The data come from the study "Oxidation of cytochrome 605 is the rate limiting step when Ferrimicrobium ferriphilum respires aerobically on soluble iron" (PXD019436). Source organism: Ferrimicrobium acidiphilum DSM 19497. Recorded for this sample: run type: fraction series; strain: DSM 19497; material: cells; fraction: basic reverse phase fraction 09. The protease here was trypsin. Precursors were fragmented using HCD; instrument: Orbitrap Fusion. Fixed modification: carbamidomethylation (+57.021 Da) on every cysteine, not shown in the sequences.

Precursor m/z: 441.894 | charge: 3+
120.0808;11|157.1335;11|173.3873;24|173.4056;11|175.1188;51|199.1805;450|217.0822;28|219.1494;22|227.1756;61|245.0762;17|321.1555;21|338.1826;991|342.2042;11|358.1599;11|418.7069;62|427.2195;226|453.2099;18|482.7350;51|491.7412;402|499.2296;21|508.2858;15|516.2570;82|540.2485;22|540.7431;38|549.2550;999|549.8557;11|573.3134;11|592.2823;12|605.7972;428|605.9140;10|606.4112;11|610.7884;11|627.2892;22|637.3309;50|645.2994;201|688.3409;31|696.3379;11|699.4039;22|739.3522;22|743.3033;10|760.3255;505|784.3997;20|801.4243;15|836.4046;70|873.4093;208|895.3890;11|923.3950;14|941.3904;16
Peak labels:
  549.2550 y8^2+
  338.1826 y2
  199.1805 a2
  605.7972 y9^2+
  491.7412 y7^2+
  427.2195 y6^2+
  516.2570 internal PFRD
  836.4046 y6-NH3
  418.7069 y6-NH3^2+
  227.1756 b2
  482.7350 y7-H2O^2+
  175.1188 y1
  540.7431 y8-NH3^2+
  217.0822 internal DE-CO
  540.2485 y8-H2O^2+
  739.3522 y5-NH3
  321.1555 y2-NH3
  453.2099 y3
  245.0762 internal DE
  592.2823 y4-NH3
  120.0808 F immonium
  342.2042 b3
  358.1599 internal IDE
Rank 1: LIDEPFRDYR - 0.99
Modified residues: none
Formula: C60H90N16O18
Intensity explained: 76%
Cleavages seen: 7 of 9
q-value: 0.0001
Organism: Ferrimicrobium acidiphilum
Measured neutral mass: 1322.660 Da
Stretches of unproven order: P5-R7